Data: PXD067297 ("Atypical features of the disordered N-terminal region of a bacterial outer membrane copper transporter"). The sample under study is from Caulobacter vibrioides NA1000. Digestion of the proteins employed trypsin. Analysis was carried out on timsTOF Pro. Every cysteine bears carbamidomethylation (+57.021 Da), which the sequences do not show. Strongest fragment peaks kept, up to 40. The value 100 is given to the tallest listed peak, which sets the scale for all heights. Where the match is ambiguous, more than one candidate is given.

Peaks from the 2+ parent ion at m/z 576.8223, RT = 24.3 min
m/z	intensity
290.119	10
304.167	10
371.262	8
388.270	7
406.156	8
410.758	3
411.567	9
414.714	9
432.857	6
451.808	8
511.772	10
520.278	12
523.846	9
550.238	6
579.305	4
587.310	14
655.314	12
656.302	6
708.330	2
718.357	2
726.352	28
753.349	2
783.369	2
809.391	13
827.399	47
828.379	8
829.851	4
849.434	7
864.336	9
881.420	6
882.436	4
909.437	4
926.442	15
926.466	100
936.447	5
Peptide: LIVTADDHLR [0.99]
PTMs: none
Matched intensity: 52%
Cleavages seen: 5 of 9
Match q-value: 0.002
From protein: Succinate--CoA ligase [ADP-forming] subunit beta (sucC, B8GYZ1)
Position in protein: 211-220
Peptide ends: one end was not made by the enzyme
Order not fixed by the main ion series: D6-R10
Peak identities:
520.28: y9^2+
655.31: y5
726.35: y6
809.39: y7-H2O
827.40: y7
909.44: y8-NH3
926.47: y8